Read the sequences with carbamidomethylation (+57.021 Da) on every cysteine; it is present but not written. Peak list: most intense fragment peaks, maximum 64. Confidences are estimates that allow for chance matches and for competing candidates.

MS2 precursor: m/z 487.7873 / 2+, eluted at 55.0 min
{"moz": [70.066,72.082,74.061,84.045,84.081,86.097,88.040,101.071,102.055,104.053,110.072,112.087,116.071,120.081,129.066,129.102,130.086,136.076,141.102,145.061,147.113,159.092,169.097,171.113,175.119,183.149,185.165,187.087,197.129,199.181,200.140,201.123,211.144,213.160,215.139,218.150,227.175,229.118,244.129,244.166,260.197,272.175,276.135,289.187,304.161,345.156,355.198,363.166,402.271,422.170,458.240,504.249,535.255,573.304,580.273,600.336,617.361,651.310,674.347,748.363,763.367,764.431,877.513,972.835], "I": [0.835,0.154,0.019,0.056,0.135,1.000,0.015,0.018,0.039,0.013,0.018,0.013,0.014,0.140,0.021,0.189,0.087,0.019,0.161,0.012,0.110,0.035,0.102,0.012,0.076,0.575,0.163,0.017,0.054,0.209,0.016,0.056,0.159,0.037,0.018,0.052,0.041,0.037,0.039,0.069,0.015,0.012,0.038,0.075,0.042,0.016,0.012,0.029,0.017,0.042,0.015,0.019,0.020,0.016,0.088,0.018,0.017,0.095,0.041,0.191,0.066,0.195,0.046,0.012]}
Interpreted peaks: P immonium (70.07), Q-NH3 immonium (84.05), K-NH3 immonium (84.08), L/I immonium (86.10), Q immonium (101.07), F immonium (120.08), y1-H2O (129.10), y1-NH3 (130.09), y1 (147.11), a2 (183.15), y2-H2O (200.14), y2-NH3 (201.12), b2 (211.14), y2 (218.15), int(FQ) (276.14), y3 (289.19), int(FQS-H2O) (345.16), int(FQS) (363.17), y4 (402.27), b5 (573.30), y6-NH3 (600.34), y6 (617.36), y7 (764.43), y8 (877.51)
Assignment: PIFQSIAAK
ID confidence: 0.99
Not ruled out: none
Mods: none | Calculated mass: 973.5597 Da | Error: +0.4 ppm | Intensity explained: 65% | Cleavages seen: 7 of 8 | Order taken from the database: Q4-S5

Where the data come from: Enzymatic digestion was performed using trypsin. MS/MS acquired on Q Exactive.